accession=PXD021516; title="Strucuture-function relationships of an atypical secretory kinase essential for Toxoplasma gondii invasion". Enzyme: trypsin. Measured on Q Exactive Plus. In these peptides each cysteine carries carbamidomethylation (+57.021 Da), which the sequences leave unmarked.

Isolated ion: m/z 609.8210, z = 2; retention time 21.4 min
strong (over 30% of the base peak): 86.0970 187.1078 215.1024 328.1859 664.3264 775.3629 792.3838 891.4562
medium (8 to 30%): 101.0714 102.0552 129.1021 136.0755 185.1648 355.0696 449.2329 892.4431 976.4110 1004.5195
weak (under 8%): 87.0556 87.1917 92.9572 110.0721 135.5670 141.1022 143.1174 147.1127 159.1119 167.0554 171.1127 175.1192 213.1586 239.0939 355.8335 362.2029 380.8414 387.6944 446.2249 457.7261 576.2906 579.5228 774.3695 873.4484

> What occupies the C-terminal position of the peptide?
Lysine (K).

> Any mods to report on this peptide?
Negative.

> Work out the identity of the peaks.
[(147.1127, "y1 +K"), (362.2029, "y4 +GTG"), (449.2329, "y5 +S"), (664.3264, "y7 +SQ"), (792.3838, "y8 +Q"), (891.4562, "y9 +V"), (446.2249, "y9++"), (215.1024, "b2 +DV"), (328.1859, "b3 +I"), (129.1021, "y1-H2O"), (774.3695, "y8-H2O"), (775.3629, "y8-NH3"), (387.6944, "y8-H2O++"), (873.4484, "y9-H2O"), (187.1078, "a2"), (185.1648, "int. VI-CO"), (213.1586, "int. VI"), (86.0970, "imm. L/I"), (101.0714, "imm. Q")]

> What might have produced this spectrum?
DVIVQSQSGTGK (very high)

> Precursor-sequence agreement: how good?
m/z (calc) = 609.8199; error = +1.9 ppm.